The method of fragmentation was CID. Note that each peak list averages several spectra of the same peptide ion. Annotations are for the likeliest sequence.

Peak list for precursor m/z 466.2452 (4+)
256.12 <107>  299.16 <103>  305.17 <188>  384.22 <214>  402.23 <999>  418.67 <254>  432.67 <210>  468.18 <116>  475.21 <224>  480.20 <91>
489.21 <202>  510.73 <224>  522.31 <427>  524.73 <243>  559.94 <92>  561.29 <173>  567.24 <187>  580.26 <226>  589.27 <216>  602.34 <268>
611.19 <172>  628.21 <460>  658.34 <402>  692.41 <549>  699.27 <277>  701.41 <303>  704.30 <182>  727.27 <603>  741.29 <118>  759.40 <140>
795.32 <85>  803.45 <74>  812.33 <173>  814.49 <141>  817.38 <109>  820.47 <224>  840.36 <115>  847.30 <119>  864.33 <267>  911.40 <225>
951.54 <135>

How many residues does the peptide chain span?
Peptide length = 17 residues.

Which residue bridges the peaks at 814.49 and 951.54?
The gap equals 137.05 and corresponds to histidine (H), which has a residue mass of 137.06.

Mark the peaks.
internal PSA = 256.12, y3 = 305.17, y4-H2O = 384.22, y4 = 402.23, internal SEHN = 468.18, b9++ = 524.73, y15+++ = 559.94, y6 = 602.34, y7 = 701.41, y14++ = 759.40, b7 = 812.33, y8 = 814.49, b8 = 911.40, y9 = 951.54

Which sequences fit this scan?
ALC[+57.0215]SEHNVHLVTVPSAK
Match probability: 99%
Next best: none